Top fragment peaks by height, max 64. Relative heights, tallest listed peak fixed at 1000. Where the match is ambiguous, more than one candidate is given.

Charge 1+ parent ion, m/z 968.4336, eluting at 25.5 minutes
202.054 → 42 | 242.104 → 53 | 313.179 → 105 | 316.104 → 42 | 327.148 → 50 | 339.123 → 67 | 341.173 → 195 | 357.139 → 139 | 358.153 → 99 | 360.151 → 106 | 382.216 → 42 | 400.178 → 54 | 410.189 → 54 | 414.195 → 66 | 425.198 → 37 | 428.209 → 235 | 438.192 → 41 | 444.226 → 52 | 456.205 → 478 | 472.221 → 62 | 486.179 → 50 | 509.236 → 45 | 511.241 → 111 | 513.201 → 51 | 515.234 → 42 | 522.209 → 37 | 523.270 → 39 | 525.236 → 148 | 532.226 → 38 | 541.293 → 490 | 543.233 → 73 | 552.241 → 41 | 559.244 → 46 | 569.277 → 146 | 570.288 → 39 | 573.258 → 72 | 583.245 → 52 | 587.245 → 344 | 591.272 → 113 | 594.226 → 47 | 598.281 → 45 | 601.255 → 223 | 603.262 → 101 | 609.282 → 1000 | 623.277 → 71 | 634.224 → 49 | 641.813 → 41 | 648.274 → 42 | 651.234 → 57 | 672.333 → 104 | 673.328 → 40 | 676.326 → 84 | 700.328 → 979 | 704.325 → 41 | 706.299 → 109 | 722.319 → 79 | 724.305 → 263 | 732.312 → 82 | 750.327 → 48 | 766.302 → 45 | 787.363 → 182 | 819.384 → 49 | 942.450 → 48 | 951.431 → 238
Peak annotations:
341.173,internal PSGV
357.139,internal DPSG
360.151,b3
425.198,y4
428.209,internal PSGVS
573.258,a6
583.245,b6-H2O
591.272,y6-H2O
601.255,b6
609.282,y6
672.333,a7
673.328,a7 isotope
700.328,b7
706.299,y7-H2O
724.305,y7
787.363,b8
819.384,y8-H2O
Best match: MIDPSGVSY
Probability correct: 99%
Also possible: none
Modified residues: none; Formula: C42H65N9O15S; Calculated mass: 967.4321 Da; Bonds covered: 6 of 8; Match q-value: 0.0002; Source protein: Proteasome subunit alpha type-3 (PSMA3, P25788); Protein positions: 151-159; Species: Homo sapiens; Order not fixed by the main ion series: M1-I2, P4-S5

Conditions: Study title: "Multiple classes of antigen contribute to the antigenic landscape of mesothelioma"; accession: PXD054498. This one is from Homo sapiens. The peptides under study were measured in the absence of a protease digestion step. MS instrument: Bruker Daltonics timsTOF series.